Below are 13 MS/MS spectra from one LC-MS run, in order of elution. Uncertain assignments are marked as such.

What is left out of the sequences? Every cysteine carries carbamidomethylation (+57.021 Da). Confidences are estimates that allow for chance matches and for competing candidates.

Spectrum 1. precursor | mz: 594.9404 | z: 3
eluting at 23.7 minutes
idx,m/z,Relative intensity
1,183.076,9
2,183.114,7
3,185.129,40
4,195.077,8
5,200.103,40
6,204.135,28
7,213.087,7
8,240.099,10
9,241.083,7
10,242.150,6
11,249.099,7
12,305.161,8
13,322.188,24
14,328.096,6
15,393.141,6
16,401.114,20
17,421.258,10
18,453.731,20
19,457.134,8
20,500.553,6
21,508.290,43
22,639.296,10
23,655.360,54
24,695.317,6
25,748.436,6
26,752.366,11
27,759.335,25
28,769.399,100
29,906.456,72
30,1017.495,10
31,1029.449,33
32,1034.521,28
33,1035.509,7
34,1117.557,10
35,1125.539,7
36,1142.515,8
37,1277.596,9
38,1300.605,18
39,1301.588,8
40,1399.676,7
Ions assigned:
- b2, 185.129
- int(LQ), 242.150
- y2-NH3, 305.161
- y2, 322.188
- y3, 421.258
- y7^2, 453.731
- y4, 508.290
- y5, 655.360
- y6, 769.399
- y7, 906.456
- y8-NH3, 1017.495
- y8, 1034.521
- y9-CH4SO, 1117.557
- y10-CH4SO, 1277.596
Likeliest peptide: ALQECM(ox)QHNFSVFR [99%]

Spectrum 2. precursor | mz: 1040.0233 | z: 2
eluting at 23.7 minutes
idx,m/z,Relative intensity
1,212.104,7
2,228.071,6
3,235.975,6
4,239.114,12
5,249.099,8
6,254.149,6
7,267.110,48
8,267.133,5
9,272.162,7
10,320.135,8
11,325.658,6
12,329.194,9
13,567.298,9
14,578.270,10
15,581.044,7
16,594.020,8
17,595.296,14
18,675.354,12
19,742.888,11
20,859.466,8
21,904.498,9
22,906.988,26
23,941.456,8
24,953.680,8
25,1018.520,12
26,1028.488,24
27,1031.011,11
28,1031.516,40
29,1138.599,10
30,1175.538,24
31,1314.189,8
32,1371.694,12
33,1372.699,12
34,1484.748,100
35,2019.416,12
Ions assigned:
- int(PN), 212.104
- a2, 239.114
- b2-H2O, 249.099
- b2, 267.110
- b3-H2O, 320.135
- int(ATR), 329.194
- y4, 567.298
- b5-NH3, 578.270
- b5, 595.296
- b12^2, 675.354
- y12^2, 742.888
- b8, 904.498
- y15^2, 906.988
- y7, 941.456
- y8, 1028.488
- parent-H2O^2, 1031.011
- parent-NH3^2, 1031.516
- b10, 1138.599
- y9, 1175.538
- y12, 1484.748
Likeliest peptide: HEATRPLVFSPNYYQTR [90%]

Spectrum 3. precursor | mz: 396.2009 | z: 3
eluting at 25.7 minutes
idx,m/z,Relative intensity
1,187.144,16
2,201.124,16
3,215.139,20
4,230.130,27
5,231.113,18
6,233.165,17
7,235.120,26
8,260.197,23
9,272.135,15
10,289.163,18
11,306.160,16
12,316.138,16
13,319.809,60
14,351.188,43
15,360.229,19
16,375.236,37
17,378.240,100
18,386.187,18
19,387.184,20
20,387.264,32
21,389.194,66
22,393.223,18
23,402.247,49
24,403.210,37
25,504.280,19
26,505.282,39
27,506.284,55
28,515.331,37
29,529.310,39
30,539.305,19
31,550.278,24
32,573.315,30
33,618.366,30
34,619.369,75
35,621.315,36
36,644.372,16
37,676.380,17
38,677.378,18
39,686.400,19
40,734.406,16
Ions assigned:
- y2, 306.160
- b3, 316.138
- y3-NH3, 386.187
- b4-CH4SO, 389.194
- y3, 403.210
- y4, 550.278
- b6-CH4SO, 573.315
- y5, 621.315
- y6, 734.406
Likeliest peptide: M(ox)APHIAFPMR [90%]

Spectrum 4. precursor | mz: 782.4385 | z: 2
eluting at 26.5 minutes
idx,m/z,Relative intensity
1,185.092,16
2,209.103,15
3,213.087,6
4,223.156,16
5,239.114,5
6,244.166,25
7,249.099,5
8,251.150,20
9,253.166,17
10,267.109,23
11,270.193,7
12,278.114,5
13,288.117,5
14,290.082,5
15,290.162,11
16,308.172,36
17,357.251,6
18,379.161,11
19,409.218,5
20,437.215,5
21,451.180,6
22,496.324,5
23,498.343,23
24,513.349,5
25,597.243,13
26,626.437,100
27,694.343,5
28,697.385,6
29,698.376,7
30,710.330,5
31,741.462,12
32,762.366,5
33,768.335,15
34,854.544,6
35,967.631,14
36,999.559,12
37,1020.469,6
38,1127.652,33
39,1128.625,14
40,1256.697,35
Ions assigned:
- int(AH), 209.103
- int(HE-CO), 239.114
- int(HE-H2O), 249.099
- int(HE), 267.109
- int(IR), 270.193
- int(EC), 290.082
- b3-H2O, 290.162
- b3, 308.172
- y3, 357.251
- a4, 409.218
- b4, 437.215
- y4-NH3, 496.324
- y4, 513.349
- b5, 597.243
- y5, 626.437
- y11^2, 697.385
- b6, 710.330
- y6, 741.462
- y7, 854.544
- y8, 967.631
- y9, 1127.652
- y10, 1256.697
Likeliest peptide: VAHECILDIRPLK [99%]

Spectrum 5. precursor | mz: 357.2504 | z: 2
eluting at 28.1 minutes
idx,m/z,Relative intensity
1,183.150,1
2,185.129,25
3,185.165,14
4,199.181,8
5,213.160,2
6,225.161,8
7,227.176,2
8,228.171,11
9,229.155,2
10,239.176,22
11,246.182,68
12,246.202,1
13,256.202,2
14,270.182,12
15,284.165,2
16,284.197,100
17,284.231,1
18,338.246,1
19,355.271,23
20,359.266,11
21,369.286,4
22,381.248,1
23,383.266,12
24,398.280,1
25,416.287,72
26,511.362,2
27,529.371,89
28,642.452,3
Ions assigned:
- b2, 185.129
- int(LV-CO), 185.165
- int(II-CO), 199.181
- int(LV), 213.160
- int(II), 227.176
- y2-H2O, 228.171
- y2-NH3, 229.155
- y2, 246.182
- int(GLV), 270.182
- int(IIG), 284.197
- y3, 359.266
- int(IGLV), 383.266
- y4, 416.287
- y5, 529.371
- y6, 642.452
Likeliest peptide: AIIGLVK [99%]

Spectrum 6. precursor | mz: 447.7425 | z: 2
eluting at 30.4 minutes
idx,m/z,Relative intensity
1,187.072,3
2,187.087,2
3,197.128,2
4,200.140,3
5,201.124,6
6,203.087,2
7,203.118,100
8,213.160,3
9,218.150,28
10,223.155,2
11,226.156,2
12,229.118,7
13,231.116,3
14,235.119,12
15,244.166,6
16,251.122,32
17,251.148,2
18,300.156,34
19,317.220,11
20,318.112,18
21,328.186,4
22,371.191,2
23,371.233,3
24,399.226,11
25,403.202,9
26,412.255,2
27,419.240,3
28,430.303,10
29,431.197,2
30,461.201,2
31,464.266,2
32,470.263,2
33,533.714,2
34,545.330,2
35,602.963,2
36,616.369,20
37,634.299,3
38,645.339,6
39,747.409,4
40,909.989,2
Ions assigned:
- y2-H2O, 200.140
- y2-NH3, 201.124
- y2, 218.150
- a2, 251.122
- int(ADL), 300.156
- y3, 317.220
- int(MAD), 318.112
- int(DLV), 328.186
- int(ADLV), 399.226
- y4, 430.303
- int(MADL), 431.197
- y5, 545.330
- y6, 616.369
- y7, 747.409
Likeliest peptide: FMADLVAK [99%]

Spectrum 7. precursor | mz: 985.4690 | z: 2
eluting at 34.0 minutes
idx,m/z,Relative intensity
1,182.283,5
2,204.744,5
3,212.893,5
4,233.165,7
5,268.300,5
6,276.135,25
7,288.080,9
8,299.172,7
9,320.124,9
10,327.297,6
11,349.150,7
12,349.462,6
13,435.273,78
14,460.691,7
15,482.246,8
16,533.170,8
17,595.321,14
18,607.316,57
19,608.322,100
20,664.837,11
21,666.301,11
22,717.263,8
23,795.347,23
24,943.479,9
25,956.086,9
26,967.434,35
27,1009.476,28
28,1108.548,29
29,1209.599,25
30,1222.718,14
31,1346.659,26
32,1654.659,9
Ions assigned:
- b2, 276.135
- int(QYG), 349.150
- y12-H2O^2, 664.837
- y6, 666.301
- y7, 795.347
- y9, 1009.476
- y10, 1108.548
- y11, 1209.599
- y12, 1346.659
Likeliest peptide: FQYGQHTVTLETGMMAR [90%]

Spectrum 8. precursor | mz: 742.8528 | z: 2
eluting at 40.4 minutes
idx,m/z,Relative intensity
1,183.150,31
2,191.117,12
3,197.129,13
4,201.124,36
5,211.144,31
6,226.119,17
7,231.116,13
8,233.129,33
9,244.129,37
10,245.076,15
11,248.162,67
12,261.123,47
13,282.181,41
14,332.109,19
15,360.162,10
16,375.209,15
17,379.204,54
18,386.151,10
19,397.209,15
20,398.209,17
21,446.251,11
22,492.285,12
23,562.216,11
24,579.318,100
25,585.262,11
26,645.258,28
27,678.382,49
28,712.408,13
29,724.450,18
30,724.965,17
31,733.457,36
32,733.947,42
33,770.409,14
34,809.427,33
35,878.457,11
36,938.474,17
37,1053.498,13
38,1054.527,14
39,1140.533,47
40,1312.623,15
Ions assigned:
- int(SL), 201.124
- b3-H2O, 226.119
- int(MV), 231.116
- b3, 244.129
- int(DE), 245.076
- y2, 248.162
- int(SDE), 332.109
- int(EMV), 360.162
- y3, 379.204
- y4, 492.285
- y5, 579.318
- y6, 678.382
- y7, 809.427
- y8, 938.474
- y9, 1053.498
- y10, 1140.533
- y12, 1312.623
Likeliest peptide: TAATSDEMVSLMTK [99%]

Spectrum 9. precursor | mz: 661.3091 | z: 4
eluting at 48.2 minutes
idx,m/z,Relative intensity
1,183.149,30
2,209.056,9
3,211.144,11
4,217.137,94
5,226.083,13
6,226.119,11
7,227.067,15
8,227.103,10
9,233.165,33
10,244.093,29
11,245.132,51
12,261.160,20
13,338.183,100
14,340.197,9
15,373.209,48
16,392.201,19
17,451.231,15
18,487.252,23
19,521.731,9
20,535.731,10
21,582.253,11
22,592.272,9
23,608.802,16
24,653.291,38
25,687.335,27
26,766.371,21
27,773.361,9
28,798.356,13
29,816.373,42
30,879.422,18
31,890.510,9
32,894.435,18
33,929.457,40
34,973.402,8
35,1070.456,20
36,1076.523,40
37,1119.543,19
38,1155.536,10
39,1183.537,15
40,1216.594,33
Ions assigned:
- b2-H2O, 226.083
- b2-NH3, 227.067
- b2, 244.093
- y2, 338.183
- int(PPQQ), 451.231
- y4, 582.253
- y10^2, 608.802
- y5, 653.291
- y6, 766.371
- int(PIFDYH), 773.361
- y7, 894.435
- y9, 1119.543
- y10, 1216.594
Likeliest peptide: DQPIFDYHCHLPPQQIAEDYR [90%]

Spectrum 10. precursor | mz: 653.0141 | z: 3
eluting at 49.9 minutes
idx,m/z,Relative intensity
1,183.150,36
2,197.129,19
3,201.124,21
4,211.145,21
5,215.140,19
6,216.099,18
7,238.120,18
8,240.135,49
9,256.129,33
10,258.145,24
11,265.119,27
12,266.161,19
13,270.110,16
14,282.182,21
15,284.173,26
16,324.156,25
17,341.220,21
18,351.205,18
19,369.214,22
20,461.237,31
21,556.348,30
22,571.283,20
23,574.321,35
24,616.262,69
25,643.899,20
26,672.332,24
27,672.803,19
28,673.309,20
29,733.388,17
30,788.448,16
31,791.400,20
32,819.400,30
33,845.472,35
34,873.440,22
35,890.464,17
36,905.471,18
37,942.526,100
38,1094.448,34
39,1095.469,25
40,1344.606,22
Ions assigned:
- int(PGT-H2O), 238.120
- b3-H2O, 240.135
- int(PGT), 256.129
- b3, 258.145
- int(PGTI), 369.214
- y4, 461.237
- y5, 574.321
- y7, 788.448
- y8, 845.472
- b9, 873.440
- y9, 942.526
Likeliest peptide: ASVIDTATNAAPGTILEANK [90%]

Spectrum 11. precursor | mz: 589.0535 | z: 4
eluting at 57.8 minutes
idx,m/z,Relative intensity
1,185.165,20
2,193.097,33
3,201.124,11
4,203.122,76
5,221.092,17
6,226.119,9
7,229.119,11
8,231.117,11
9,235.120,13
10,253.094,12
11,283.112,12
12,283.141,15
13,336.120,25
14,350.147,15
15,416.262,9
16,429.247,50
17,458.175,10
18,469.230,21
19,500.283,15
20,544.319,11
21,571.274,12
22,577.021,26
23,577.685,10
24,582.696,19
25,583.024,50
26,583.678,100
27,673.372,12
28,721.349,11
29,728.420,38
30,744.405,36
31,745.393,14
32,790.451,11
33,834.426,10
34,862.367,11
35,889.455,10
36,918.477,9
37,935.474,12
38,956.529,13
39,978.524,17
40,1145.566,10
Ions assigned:
- a2, 203.122
- int(APG), 226.119
- b2, 231.117
- int(PGQ), 283.141
- int(PDH), 350.147
- y4, 429.247
- y5, 500.283
- y7, 744.405
- y9, 978.524
Likeliest peptide: MVGLLPDHVSYYPHMLAPGQK [90%]

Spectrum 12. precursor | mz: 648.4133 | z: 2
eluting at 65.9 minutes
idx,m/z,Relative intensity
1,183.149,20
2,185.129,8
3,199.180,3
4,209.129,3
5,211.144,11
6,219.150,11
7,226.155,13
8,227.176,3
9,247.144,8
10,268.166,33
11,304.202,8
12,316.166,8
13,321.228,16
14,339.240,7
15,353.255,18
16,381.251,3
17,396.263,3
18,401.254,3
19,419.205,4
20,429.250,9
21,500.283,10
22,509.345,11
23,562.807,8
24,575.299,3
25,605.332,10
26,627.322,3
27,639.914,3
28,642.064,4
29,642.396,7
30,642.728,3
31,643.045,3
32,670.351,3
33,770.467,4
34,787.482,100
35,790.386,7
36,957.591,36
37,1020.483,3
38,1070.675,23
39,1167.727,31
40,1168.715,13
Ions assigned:
- int(PL-CO), 183.149
- int(LA), 185.129
- b2-NH3, 209.129
- int(PL), 211.144
- b2, 226.155
- int(PLG), 268.166
- int(PAF), 316.166
- b3-H2O, 321.228
- b3, 339.240
- int(PLGI), 381.251
- b4, 396.263
- int(IPAF), 429.250
- b5, 509.345
- y7-NH3, 770.467
- y7, 787.482
- y9, 957.591
- y10, 1070.675
- y11, 1167.727
Likeliest peptide: KPLGIPAFLAIR [45%] / KPIGIPAFLAIR [45%]

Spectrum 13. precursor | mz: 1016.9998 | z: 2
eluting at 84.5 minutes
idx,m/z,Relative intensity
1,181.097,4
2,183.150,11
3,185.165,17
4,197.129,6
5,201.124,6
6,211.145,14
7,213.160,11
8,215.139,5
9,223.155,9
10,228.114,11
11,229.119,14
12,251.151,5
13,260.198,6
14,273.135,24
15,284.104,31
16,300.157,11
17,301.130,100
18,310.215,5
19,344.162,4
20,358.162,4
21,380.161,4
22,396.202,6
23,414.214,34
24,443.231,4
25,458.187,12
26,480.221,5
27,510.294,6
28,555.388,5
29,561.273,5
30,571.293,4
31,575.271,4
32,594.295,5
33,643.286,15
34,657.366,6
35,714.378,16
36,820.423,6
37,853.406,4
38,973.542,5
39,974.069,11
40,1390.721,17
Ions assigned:
- int(PI-CO), 183.150
- int(PI), 211.145
- int(HL-CO), 223.155
- int(HL), 251.151
- y2, 260.198
- a2, 273.135
- b2, 301.130
- b3-H2O, 396.202
- b3, 414.214
- int(PIMT), 443.231
- int(HLND), 480.221
- y4, 510.294
- int(PIMTQ), 571.293
- b5, 643.286
- y5, 657.366
- y6, 820.423
- y11, 1390.721
Likeliest peptide: YHLNDPIMTQYFSYLK [99%]

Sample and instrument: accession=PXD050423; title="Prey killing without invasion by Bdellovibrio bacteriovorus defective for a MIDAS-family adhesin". The sample: organism: Escherichia coli prey with Bdellovibrio bacteriovorus predator; strain: B. bacteriovorus HD100 Δbd0875 on E. coli S17-1; material: empty bdelloplasts enriched by Percoll gradient; genotype: predator deletion of bd0875 (MIDAS adhesin). The protease here was trypsin. For these measurements the instrument was Q Exactive and fragmentation was done by HCD.